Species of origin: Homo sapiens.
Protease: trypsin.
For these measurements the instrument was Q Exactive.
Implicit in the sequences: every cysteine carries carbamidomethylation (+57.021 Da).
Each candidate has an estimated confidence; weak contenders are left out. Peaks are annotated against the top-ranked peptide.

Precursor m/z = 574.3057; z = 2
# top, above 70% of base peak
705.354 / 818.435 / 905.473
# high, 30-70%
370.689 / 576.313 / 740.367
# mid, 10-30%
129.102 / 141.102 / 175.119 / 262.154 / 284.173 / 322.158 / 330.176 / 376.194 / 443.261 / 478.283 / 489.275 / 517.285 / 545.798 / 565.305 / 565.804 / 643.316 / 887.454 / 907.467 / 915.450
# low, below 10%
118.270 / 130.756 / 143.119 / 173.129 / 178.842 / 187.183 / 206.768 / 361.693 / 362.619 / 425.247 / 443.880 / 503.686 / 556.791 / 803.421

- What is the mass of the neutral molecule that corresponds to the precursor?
  With 1.00728 as the proton mass, (m/z − 1.00728) × 2 = 1146.597 Da.

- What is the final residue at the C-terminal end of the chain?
  The residue is arginine (R).

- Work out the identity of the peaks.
  175.119 = y1, 262.154 = y2, 376.194 = y3, 489.275 = y4, 576.313 = y5, 705.354 = y6, 818.435 = y7, 905.473 = y8, 330.176 = b2, 443.261 = b3, 887.454 = y8-H2O, 425.247 = b3-H2O, 565.305 = precursor-H2O++, 565.804 = precursor-H2O++ M+1

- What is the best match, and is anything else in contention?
  K[GG]SLESINSR (prob. 99%)

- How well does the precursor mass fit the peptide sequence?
  The calculated value is m/z 574.3069, and the resulting error is -2.1 ppm.